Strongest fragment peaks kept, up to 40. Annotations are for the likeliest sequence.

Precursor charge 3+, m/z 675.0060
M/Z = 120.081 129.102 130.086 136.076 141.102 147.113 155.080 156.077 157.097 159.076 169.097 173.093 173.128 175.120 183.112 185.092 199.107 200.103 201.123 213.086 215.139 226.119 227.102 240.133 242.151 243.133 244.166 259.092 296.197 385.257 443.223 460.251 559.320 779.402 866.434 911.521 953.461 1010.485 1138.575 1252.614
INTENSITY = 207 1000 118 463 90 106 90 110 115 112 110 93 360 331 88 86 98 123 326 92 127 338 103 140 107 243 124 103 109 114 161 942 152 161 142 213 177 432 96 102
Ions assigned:
175.12 y1
460.25 y4
559.32 y5
779.40 y7
866.43 y8
953.46 y9
1010.49 y10
1138.58 y11
1252.61 y12
201.12 b2
443.22 y4-17
183.11 b2-18
296.20 b3-18
173.13 a2
157.10 internal-PS-28
185.09 internal-PS
200.10 internal-AQ
215.14 internal-LE-28
243.13 internal-LE
259.09 internal-EE
136.08 Y immonium
Interpretation: LSLEEAQNKGSSGYVPSTR
Confidence in the match: 0.99
Could also be: none
Calculated monoisotopic mass: 2022.0018 Da
Error: -2.8 ppm
Share of listed intensity explained: 59%
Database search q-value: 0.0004
Precursor neutral mass: 2021.996 Da
Cleavage: one end was not made by the enzyme

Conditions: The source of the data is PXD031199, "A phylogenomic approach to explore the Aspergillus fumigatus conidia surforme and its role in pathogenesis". Sample details: material: conidial surface peptides (trypsin shaving); medium: potato dextrose agar. Protease used: trypsin. Acquisition instrument: Q Exactive HF.